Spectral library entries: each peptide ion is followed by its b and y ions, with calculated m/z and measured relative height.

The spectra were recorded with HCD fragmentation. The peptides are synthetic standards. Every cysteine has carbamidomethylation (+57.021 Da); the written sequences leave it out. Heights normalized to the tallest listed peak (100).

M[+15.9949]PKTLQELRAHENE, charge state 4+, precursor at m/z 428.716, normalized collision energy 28
148.060	70	y1
262.103	22	y2
373.190	6	b3
391.146	4	y3
434.717	21	y7²⁺
441.240	21	b11³⁺
474.238	19	b4
479.257	6	b8²⁺
484.254	24	b12³⁺
489.923	10	y12³⁺
499.239	50	y8²⁺
522.268	100	b13³⁺
522.274	100	y13³⁺
557.308	6	b9²⁺
563.268	41	y9²⁺
587.322	9	b5
592.826	10	b10²⁺
619.810	9	y10²⁺
661.356	31	b11²⁺
670.334	25	y11²⁺
725.877	11	b12²⁺
734.381	11	y12²⁺

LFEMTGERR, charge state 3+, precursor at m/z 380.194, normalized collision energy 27
166.114	2	y2²⁺
175.119	12	y1
259.146	1	y4²⁺
261.160	4	b2
309.670	2	y5²⁺
331.220	4	y2
375.190	26	y6²⁺
439.711	79	y7²⁺
460.263	1	y3
513.245	100	y8²⁺
517.284	1	y4
618.332	1	y5
749.372	2	y6

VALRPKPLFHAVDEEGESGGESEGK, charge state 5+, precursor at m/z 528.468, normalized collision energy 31
147.113	15	y1
171.113	10	b2
204.134	49	y2
303.640	12	y6²⁺
332.151	10	y7²⁺
333.177	13	y3
375.667	34	y8²⁺
387.241	7	b10³⁺
410.921	6	b11³⁺
420.209	67	y4
440.298	7	b4
482.286	36	b13³⁺
525.300	54	b14³⁺
549.251	25	y5
568.314	40	b15³⁺
580.359	22	b10²⁺
587.321	48	b16³⁺
606.273	70	y6
615.877	35	b11²⁺
630.335	7	b17³⁺
663.294	100	y7
665.411	55	b12²⁺
722.925	65	b13²⁺
750.326	65	y8
787.446	88	b14²⁺
851.967	41	b15²⁺
880.478	69	b16²⁺
944.999	9	b17²⁺

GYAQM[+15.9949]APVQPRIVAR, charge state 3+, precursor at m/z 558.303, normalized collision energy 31
175.119	6	y1
221.092	31	b2
292.129	9	b3
356.235	5	y6²⁺
420.188	3	b4
420.264	5	y7²⁺
469.798	3	y8²⁺
518.325	81	y9²⁺
553.843	93	y10²⁺
627.361	100	y11²⁺
691.390	31	y12²⁺
726.909	36	y13²⁺

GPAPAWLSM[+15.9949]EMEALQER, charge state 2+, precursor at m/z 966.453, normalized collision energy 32
155.081	38	b2
175.119	24	y1
226.119	32	b3
304.162	14	y2
323.171	8	b4
394.208	24	b5
432.220	27	y3
545.304	21	y4
580.288	24	b6
616.341	38	y5
620.271	2	y10²⁺
693.372	23	b7
745.384	21	y6
769.853	9	y12²⁺
780.404	4	b8
853.897	70	y14²⁺
876.424	22	y7
889.416	4	y15²⁺
1005.467	21	y8
1056.482	2	b10
1152.502	23	y9
1239.534	100	y10
1352.618	60	y11
1538.698	24	y12
1609.735	10	y13
1706.788	12	y14
1777.825	9	y15

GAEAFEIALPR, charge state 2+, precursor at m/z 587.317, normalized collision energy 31
129.066	39	b2
175.119	9	y1
258.108	44	b3
272.172	42	y2
329.146	22	b4
385.256	31	y3
423.248	1	y7²⁺
456.293	62	y4
476.214	7	b5
569.377	61	y5
605.257	6	b6
698.420	92	y6
718.341	3	b7
789.378	3	b8
845.488	100	y7
916.525	52	y8
1045.568	9	y9